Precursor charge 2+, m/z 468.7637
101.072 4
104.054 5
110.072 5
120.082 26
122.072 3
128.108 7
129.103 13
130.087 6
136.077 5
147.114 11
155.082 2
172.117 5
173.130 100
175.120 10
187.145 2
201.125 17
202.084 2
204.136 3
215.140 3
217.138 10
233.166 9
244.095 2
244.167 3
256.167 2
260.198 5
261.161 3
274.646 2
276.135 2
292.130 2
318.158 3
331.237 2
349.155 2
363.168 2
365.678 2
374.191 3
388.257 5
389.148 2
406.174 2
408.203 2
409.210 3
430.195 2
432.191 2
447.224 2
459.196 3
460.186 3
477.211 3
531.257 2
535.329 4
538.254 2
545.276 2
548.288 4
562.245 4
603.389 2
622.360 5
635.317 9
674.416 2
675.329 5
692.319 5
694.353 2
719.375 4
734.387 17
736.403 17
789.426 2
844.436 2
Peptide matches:
  SINSFGAIK	0.99
Modifications: none; Formula: C42H69N11O13; Calculated monoisotopic mass: 935.5076 Da; Mass error: +5.6 ppm; Measured neutral mass: 935.513 Da
Fragment assignments:
101.072 4 n/a
104.054 5 n/a
110.072 5 n/a
120.082 26 imm(F)
122.072 3 n/a
128.108 7 n/a
129.103 13 y1-18
130.087 6 y1-17
136.077 5 n/a
147.114 11 y1
155.082 2 n/a
172.117 5 n/a
173.130 100 a2
175.120 10 n/a
187.145 2 n/a
201.125 17 b2
202.084 2 int NS
204.136 3 n/a
215.140 3 n/a
217.138 10 n/a
233.166 9 n/a
244.095 2 n/a
244.167 3 n/a
256.167 2 n/a
260.198 5 y2
261.161 3 n/a
274.646 2 n/a
276.135 2 int FGA
292.130 2 int SFG
318.158 3 n/a
331.237 2 y3
349.155 2 int NSF
363.168 2 int SFGA
365.678 2 n/a
374.191 3 n/a
388.257 5 y4
389.148 2 n/a
406.174 2 int NSFG
408.203 2 n/a
409.210 3 n/a
430.195 2 n/a
432.191 2 n/a
447.224 2 n/a
459.196 3 n/a
460.186 3 n/a
477.211 3 n/a
531.257 2 b5-18
535.329 4 y5
538.254 2 n/a
545.276 2 n/a
548.288 4 n/a
562.245 4 n/a
603.389 2 n/a
622.360 5 y6
635.317 9 n/a
674.416 2 n/a
675.329 5 n/a
692.319 5 n/a
694.353 2 n/a
719.375 4 y7-17
734.387 17 n/a
736.403 17 y7
789.426 2 n/a
844.436 2 n/a

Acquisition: Organism(s): Candida albicans. Sample details: material: isolated mitochondria; extract: FASP trypsin digest. Digestion was done with trypsin. The fragmentation method was HCD, and the measurements were made on LTQ Orbitrap Elite.